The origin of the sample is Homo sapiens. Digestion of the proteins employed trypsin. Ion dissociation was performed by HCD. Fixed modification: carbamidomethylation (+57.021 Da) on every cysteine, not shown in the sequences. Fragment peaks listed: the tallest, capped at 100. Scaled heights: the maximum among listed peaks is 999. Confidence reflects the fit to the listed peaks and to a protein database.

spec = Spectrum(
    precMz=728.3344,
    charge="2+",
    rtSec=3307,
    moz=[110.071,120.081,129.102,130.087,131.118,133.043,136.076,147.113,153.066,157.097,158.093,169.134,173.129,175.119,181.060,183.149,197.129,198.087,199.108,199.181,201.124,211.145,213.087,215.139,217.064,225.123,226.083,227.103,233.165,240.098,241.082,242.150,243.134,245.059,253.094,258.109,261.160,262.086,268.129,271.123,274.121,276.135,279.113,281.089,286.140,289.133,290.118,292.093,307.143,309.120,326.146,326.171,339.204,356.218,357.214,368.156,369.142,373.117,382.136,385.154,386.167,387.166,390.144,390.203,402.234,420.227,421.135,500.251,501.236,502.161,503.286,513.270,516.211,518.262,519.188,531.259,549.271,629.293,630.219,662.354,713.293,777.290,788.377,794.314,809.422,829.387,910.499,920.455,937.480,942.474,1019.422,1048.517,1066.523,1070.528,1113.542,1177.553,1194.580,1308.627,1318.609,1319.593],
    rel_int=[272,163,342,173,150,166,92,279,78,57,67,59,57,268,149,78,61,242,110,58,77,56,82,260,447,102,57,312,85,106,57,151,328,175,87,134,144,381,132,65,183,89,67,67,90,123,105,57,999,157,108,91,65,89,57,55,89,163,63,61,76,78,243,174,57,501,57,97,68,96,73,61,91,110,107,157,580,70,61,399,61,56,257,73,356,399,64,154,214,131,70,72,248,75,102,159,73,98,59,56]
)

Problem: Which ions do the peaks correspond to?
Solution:
mz,ion
147.113,y1
307.143,y2
420.227,y3
549.271,y4
662.354,y5
809.422,y6
937.480,y7
1066.523,y8
1194.580,y9
1308.627,y10
262.086,b2
390.144,b3
519.188,b4
794.314,b6
129.102,y1-H2O
130.087,y1-NH3
289.133,y2-H2O
290.118,y2-NH3
531.259,y4-H2O
920.455,y7-NH3
1048.517,y8-H2O
1177.553,y9-NH3
198.087,b2-CH4SO
245.059,b2-NH3
326.146,b3-CH4SO
373.117,b3-NH3
502.161,b4-NH3
630.219,b5-NH3
777.290,b6-NH3
1019.422,b8-NH3
215.139,internal IE-CO
225.123,internal IE-H2O
233.165,internal FI-CO
240.098,internal QE-H2O
243.134,internal IE
258.109,internal QE
261.160,internal FI
274.121,internal LC
276.135,internal QF
356.218,internal IEL
368.156,internal QEQ-H2O
386.167,internal QEQ
390.203,internal FIE
503.286,internal FIEL
518.262,internal EQFI
120.081,F immonium
133.043,C(cam) immonium

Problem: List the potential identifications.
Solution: M(+15.99)NQEQFIELCK, 99%

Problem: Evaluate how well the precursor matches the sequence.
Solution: Against the calculated m/z of 728.3340, the error is +0.6 ppm.

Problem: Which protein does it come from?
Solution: TBC1 domain family member 9B (TBC1D9B, Q66K14), residues 1022 to 1032.